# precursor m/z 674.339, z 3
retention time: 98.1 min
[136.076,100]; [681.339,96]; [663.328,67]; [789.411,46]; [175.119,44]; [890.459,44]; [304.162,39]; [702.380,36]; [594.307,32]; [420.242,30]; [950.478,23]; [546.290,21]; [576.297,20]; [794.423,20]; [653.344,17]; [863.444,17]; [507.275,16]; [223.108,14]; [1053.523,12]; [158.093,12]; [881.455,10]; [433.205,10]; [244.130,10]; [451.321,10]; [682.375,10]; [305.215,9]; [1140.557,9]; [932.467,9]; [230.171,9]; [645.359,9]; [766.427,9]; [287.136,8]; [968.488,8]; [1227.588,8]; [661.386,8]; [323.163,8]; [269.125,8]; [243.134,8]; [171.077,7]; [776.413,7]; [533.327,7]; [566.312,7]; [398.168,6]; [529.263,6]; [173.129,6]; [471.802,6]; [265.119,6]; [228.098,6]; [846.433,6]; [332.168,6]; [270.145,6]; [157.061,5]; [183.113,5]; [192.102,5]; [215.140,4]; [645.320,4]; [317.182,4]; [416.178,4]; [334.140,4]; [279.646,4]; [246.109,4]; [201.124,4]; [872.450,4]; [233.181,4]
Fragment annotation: 175.119 y1 +R; 304.162 y2 +E; 433.205 y3 +E; 546.290 y4 +L; 645.359 y5 +V; 702.380 y6 +G; 789.411 y7 +S; 890.459 y8 +T; 1053.523 y9 +Y; 1140.557 y10 +S; 1227.588 y11 +S; 420.242 b1 +(tmtpro)-D; 507.275 b2 +S; 594.307 b3 +S; 681.339 b4 +S; 794.423 b5 +L; 881.455 b6 +S; 968.488 b7 +S; 158.093 y1-17; 287.136 y2-17; 416.178 y3-17; 529.263 y4-17; 872.450 y8-18; 576.297 b3-18; 663.328 b4-18; 776.413 b5-18; 863.444 b6-18; 950.478 b7-18; 566.312 a3; 653.344 a4; 766.427 a5; 173.129 internal SL-28; 183.113 internal SL-18; 201.124 internal SL; 215.140 internal LE-28; 228.098 internal TSG-18; 243.134 internal LE; 244.130 internal SGV; 246.109 internal TSG; 265.119 internal YT; 136.076 imm. Y; 305.215 whole tag
Proposed peptide: (tmtpro)-DSSSLSSYTSGVLEER, very high
Mods: a TMTpro tag on the N-terminus | Matched intensity: 85% | Cleavages seen: 15 of 15 | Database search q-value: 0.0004 | Species: Rattus norvegicus | Measured neutral mass: 2019.995 Da | Residues the ladder does not order: none

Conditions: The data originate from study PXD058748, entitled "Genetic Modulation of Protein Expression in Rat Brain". Biological source: Rattus norvegicus. Recorded for this sample: material: whole brain. The digestion used trypsin. The measurements used Orbitrap Fusion as the mass spectrometer and HCD for fragmentation.